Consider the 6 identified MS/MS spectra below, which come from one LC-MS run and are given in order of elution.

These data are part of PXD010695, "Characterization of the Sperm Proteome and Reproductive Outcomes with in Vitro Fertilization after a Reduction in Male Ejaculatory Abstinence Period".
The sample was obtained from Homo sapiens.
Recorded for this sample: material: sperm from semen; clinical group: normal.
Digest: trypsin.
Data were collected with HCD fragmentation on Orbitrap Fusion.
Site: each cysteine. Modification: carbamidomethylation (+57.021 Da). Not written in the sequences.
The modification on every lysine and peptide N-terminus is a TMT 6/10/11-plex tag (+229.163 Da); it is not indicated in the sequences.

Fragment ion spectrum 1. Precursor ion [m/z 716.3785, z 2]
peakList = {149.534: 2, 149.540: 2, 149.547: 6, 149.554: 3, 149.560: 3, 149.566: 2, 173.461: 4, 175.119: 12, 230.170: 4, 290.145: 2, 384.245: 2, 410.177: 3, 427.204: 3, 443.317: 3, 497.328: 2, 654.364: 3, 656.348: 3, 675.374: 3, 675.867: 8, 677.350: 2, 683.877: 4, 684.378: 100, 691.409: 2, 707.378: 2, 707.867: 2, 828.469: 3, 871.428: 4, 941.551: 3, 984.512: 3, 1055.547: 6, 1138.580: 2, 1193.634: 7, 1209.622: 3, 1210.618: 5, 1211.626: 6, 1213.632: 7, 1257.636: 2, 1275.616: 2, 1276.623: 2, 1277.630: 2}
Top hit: M(+15.99)AIGHHIHDR (99%)
Species: Homo sapiens
Explained peaks: 175.119: y(1) | 230.170: cleaved tag | 290.145: y(2) | 384.245: b(2)-CH4SO | 410.177: y(3)-NH3 | 427.204: y(3) | 497.328: b(3)-CH4SO | 677.350: y(5) | 684.378: precursor-CH4SO^2+ | 691.409: b(5)-CH4SO | 707.378: precursor-H2O^2+ | 707.867: precursor-NH3^2+ | 828.469: b(6)-CH4SO | 871.428: y(7) | 941.551: b(7)-CH4SO | 984.512: y(8) | 1055.547: y(9) | 1193.634: b(9)-CH4SO | 1257.636: b(9)

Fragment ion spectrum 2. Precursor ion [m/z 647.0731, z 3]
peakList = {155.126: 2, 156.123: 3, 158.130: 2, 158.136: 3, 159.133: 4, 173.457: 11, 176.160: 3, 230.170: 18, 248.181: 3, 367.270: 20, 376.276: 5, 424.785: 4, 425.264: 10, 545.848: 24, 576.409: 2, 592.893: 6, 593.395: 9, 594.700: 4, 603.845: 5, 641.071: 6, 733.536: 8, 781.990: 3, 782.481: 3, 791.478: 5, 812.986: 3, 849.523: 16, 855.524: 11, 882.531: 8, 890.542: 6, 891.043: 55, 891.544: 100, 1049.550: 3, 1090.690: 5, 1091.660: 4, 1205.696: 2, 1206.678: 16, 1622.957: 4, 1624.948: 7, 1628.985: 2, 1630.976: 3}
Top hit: FKDLEDKK (99%)
Species: Homo sapiens
Explained peaks: 230.170: cleaved tag | 367.270: y(2)^2+ | 376.276: y(1) | 424.785: y(3)^2+ | 425.264: b(3)^2+ | 545.848: y(5)^2+ | 603.845: b(6)^2+ | 641.071: precursor-H2O^3+ | 733.536: y(2) | 781.990: y(7)^2+ | 782.481: b(7)^2+ | 849.523: b(3) | 1090.690: y(5) | 1091.660: b(5) | 1206.678: b(6)

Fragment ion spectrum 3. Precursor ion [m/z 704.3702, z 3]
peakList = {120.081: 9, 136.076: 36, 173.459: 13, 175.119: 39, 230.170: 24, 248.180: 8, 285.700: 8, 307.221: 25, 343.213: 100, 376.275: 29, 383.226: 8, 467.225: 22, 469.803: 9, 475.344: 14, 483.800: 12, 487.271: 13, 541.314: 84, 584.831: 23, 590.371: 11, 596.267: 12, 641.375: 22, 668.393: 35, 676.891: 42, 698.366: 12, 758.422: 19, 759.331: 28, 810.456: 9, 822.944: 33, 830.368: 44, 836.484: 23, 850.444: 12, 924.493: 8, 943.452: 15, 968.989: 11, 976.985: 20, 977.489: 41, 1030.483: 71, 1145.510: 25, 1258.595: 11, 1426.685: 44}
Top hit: ALRDPALDSLAYEYER (99%)
Species: Homo sapiens
Explained peaks: 136.076: immonium Y | 175.119: y(1) | 230.170: cleaved tag | 285.700: b(3)^2+ | 343.213: b(4)^2+ | 383.226: b(5)-NH3^2+ | 467.225: y(3) | 483.800: b(7)^2+ | 541.314: b(8)^2+ | 584.831: b(9)^2+ | 596.267: y(4) | 641.375: b(10)^2+ | 668.393: b(4)-NH3 | 676.891: b(11)^2+ | 698.366: precursor-H2O^3+ | 758.422: b(12)^2+ | 759.331: y(5) | 822.944: b(13)^2+ | 830.368: y(6) | 836.484: b(6)-NH3 | 943.452: y(7) | 968.989: b(15)^2+ | 1030.483: y(8) | 1145.510: y(9) | 1258.595: y(10) | 1426.685: y(12)

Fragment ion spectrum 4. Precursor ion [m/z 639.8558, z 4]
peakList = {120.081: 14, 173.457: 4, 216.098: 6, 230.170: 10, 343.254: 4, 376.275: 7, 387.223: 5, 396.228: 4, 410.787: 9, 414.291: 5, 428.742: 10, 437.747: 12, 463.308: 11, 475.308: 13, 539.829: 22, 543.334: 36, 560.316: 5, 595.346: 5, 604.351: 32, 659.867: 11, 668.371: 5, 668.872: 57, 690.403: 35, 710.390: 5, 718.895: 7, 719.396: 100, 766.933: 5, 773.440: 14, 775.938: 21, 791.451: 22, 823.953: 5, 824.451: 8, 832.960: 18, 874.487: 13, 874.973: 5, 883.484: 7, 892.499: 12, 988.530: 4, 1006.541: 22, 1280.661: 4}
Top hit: IAEFTTNLTEEEEKSK (99%)
Species: Homo sapiens
Explained peaks: 120.081: immonium F | 216.098: internal-TN | 230.170: cleaved tag | 343.254: b(1) | 376.275: y(1) | 410.787: y(3)^2+ | 414.291: b(2) | 463.308: y(2) | 475.308: y(4)^2+ | 539.829: y(5)^2+ | 543.334: b(3) | 595.346: y(6)-H2O^2+ | 604.351: y(6)^2+ | 659.867: y(7)-H2O^2+ | 668.872: y(7)^2+ | 690.403: b(4) | 710.390: y(8)-H2O^2+ | 719.396: y(8)^2+ | 766.933: y(9)-H2O^2+ | 773.440: b(5)-H2O | 775.938: y(9)^2+ | 791.451: b(5) | 823.953: y(10)-H2O^2+ | 824.451: y(10)-NH3^2+ | 832.960: y(10)^2+ | 874.487: b(6)-H2O | 874.973: y(11)-NH3^2+ | 883.484: y(11)^2+ | 892.499: b(6) | 988.530: b(7)-H2O | 1006.541: b(7)

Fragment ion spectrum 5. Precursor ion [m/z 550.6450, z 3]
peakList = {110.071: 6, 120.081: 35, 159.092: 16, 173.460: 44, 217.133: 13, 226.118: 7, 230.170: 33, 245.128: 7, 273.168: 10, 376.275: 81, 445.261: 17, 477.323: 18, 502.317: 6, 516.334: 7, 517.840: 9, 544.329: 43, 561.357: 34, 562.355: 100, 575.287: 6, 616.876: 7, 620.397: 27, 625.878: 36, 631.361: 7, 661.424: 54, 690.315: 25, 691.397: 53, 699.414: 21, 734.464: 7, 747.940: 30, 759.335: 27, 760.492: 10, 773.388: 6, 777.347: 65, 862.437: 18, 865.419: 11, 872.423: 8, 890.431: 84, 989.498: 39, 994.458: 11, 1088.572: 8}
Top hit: TEDDSLVVWK (99%)
Species: Homo sapiens
Explained peaks: 159.092: immonium W | 230.170: cleaved tag | 273.168: y(2)-NH3^2+ | 376.275: y(1) | 562.355: y(2) | 575.287: b(3) | 661.424: y(3) | 690.315: b(4) | 759.335: b(5)-H2O | 760.492: y(4) | 777.347: b(5) | 862.437: a(6) | 872.423: b(6)-H2O | 890.431: b(6) | 989.498: b(7) | 1088.572: b(8)

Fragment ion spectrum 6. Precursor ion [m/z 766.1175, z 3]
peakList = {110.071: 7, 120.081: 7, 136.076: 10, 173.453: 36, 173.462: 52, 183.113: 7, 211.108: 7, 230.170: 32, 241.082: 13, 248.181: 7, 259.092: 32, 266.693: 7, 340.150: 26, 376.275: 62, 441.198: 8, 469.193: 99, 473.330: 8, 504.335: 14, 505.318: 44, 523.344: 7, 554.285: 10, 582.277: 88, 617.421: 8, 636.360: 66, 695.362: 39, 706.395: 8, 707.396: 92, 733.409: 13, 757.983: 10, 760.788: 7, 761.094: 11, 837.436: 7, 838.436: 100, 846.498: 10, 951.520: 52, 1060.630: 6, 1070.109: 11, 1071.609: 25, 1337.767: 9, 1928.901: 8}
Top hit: FVEQLITFLSLEDRK (90%)
Species: Homo sapiens
Explained peaks: 120.081: immonium F | 230.170: cleaved tag | 266.693: y(2)^2+ | 376.275: y(1) | 733.409: b(4) | 846.498: b(5) | 1060.630: b(7) | 1337.767: y(9)